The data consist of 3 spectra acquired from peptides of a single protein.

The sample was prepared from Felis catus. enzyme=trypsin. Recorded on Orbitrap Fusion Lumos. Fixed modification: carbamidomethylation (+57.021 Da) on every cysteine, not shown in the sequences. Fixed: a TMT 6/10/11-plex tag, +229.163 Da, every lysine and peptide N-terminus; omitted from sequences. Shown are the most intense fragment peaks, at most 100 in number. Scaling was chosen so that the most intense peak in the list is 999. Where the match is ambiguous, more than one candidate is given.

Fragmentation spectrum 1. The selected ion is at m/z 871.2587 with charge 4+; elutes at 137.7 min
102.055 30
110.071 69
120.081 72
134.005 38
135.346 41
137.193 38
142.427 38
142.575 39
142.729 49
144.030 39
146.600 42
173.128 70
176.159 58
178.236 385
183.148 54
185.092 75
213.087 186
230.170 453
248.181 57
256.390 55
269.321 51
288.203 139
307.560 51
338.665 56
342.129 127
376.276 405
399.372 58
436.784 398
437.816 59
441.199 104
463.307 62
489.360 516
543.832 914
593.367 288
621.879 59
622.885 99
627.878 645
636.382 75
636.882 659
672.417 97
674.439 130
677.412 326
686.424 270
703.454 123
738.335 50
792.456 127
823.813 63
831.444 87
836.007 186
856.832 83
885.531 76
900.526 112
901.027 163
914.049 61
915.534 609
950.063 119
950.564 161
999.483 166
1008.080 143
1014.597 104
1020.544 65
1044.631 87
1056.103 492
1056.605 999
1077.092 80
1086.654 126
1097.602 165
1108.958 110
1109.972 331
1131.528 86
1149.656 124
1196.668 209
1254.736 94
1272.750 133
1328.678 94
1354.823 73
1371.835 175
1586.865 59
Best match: LKGDVDVSVPDVEGEIKVPDVDIK, 99%
Labelled peaks: imm(E) (102.055) | PD-CO internal (185.092) | PD internal (213.087) | whole tag (230.170) | y1 (376.276) | b4^2+ (436.784) | PDVE internal (441.199) | y2 (489.360) | b6^2+ (543.832) | b7^2+ (593.367) | b8-H2O^2+ (627.878) | b8^2+ (636.882) | b9-H2O^2+ (677.412) | y4 (703.454) | b11^2+ (792.456) | y11^2+ (836.007) | y12^2+ (900.526) | y12^2+ M+1 (901.027) | y6 (915.534) | y13^2+ (950.063) | y13^2+ M+1 (950.564) | y7 (1014.597) | b6 (1086.654) | b8-H2O (1254.736) | b8 (1272.750) | b9 (1371.835)

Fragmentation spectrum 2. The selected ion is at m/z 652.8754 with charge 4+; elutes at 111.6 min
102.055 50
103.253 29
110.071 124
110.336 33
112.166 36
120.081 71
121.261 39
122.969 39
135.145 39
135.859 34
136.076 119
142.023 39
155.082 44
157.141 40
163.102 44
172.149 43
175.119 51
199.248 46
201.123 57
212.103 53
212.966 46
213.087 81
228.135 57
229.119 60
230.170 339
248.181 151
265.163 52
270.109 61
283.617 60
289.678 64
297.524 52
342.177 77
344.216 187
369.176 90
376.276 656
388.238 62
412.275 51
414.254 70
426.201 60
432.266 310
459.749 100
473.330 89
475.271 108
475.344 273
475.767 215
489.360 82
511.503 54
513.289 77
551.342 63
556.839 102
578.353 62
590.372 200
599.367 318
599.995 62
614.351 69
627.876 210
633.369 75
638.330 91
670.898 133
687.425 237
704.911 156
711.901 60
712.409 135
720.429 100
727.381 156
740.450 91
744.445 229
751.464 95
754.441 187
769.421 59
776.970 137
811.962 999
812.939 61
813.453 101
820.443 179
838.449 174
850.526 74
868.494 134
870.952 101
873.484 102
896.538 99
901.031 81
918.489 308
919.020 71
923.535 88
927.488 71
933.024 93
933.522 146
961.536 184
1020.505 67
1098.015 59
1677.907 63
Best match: GPEVDLKGPGVDIEGPDVK, 99%
Labelled peaks: imm(E) (102.055) | GP internal (155.082) | EV-CO internal (201.123) | GPG internal (212.103) | PD internal (213.087) | EV internal (229.119) | whole tag (230.170) | GPD internal (270.109) | y4^2+ (344.216) | PGVD internal (369.176) | y1 (376.276) | y2 (475.344) | b3 (513.289) | y3 (590.372) | b7^2+ (599.367) | b8^2+ (627.876) | y4 (687.425) | b10^2+ (704.911) | b5 (727.381) | y5 (744.445) | b11^2+ (754.441) | b12^2+ (811.962) | y6 (873.484) | b14^2+ (933.024) | b14^2+ M+1 (933.522) | b15^2+ (961.536)

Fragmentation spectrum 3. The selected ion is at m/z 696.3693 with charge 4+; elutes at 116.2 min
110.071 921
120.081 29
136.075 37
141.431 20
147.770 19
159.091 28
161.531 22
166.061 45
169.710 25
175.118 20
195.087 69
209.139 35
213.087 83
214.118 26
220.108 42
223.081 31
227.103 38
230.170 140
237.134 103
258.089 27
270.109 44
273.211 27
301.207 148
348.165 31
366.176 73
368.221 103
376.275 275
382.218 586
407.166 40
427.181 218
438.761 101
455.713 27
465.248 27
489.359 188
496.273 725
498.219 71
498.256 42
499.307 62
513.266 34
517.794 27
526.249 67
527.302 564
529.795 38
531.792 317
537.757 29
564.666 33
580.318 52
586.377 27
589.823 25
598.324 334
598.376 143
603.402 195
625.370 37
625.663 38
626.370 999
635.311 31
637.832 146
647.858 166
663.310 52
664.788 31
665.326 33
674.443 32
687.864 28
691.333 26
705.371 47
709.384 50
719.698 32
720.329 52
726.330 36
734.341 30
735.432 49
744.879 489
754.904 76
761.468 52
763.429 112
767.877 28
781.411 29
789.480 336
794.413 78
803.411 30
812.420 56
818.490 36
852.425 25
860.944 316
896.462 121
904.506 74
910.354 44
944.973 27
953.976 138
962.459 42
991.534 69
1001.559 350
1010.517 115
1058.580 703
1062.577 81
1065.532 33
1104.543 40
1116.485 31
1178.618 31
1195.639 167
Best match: APEVHLDAPDVDVHGPDWNLK, 99%
Labelled peaks: imm(H) (110.071) | imm(W) (159.091) | HG internal (195.087) | VH-CO internal (209.139) | PD internal (213.087) | PE internal (227.103) | whole tag (230.170) | VH internal (237.134) | GPD internal (270.109) | a1 (273.211) | b1 (301.207) | EVH-H2O internal (348.165) | EVH internal (366.176) | y1 (376.275) | b5^2+ (382.218) | HGPD internal (407.166) | PDVD internal (427.181) | b6^2+ (438.761) | VHLD internal (465.248) | y2 (489.359) | b7^2+ (496.273) | a3 (499.307) | PDVDV internal (526.249) | b3 (527.302) | y7^2+ (529.795) | b8^2+ (531.792) | b9^2+ (580.318) | y3-NH3 (586.377) | y8^2+ (598.324) | a4 (598.376) | y3 (603.402) | b4 (626.370) | b10^2+ (637.832) | y9^2+ (647.858) | PDVDVH internal (663.310) | b17^3+ (665.326) | y10^2+ (705.371) | y17^3+ (719.698) | a5 (735.432) | b12^2+ (744.879) | y11^2+ (754.904) | b5 (763.429) | y4 (789.480) | b13^2+ (794.413) | y12-H2O^2+ (803.411) | y12^2+ (812.420) | y13-NH3^2+ (852.425) | y13^2+ (860.944) | y14^2+ (896.462) | y5 (904.506) | y15-H2O^2+ (944.973) | y15^2+ (953.976) | b7 (991.534) | y6 (1001.559) | y16^2+ (1010.517) | y7 (1058.580) | b8 (1062.577) | y8-NH3 (1178.618) | y8 (1195.639)

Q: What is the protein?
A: AHNAK nucleoprotein (AHNAK, A0ABI8ARF9).